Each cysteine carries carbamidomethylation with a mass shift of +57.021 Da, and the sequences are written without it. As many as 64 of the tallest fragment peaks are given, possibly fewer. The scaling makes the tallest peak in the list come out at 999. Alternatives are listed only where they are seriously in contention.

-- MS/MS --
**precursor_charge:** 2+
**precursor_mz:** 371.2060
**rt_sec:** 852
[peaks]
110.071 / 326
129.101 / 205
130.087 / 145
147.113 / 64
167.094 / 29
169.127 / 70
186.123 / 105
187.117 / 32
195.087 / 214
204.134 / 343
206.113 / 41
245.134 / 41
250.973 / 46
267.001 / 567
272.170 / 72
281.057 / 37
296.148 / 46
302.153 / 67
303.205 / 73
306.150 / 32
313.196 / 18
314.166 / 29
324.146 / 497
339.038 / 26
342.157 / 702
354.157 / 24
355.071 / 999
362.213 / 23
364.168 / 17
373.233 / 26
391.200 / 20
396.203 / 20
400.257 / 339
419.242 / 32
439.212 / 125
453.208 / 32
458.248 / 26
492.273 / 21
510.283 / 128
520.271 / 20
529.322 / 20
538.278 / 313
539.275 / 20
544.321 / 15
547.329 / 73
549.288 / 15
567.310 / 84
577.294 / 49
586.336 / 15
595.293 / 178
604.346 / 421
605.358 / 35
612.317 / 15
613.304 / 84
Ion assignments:
* 110.071 = imm. H
* 129.101 = y(1)-H2O
* 130.087 = y(1)-NH3
* 147.113 = y(1)
* 167.094 = a(2)
* 186.123 = y(2)-H2O
* 195.087 = b(2)
* 204.134 = y(2)
* 302.153 = int GFP
* 303.205 = y(3)
* 314.166 = a(3)
* 324.146 = b(3)-H2O
* 342.157 = b(3)
* 400.257 = y(4)
* 439.212 = b(4)
* 510.283 = a(5)
* 520.271 = b(5)-H2O
* 538.278 = b(5)
* 547.329 = y(5)
* 577.294 = b(6)-H2O
* 595.293 = b(6)
* 604.346 = y(6)
Matches:
1. HGFPVGK, 99%
Modified residues: none; Mass error: +0.7 ppm; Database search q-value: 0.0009; Measured neutral mass: 740.397 Da

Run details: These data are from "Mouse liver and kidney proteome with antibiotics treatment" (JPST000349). Sample from Mus musculus. Experimental condition: material: kidney. Digest: trypsin. MS/MS acquired on TripleTOF 5600.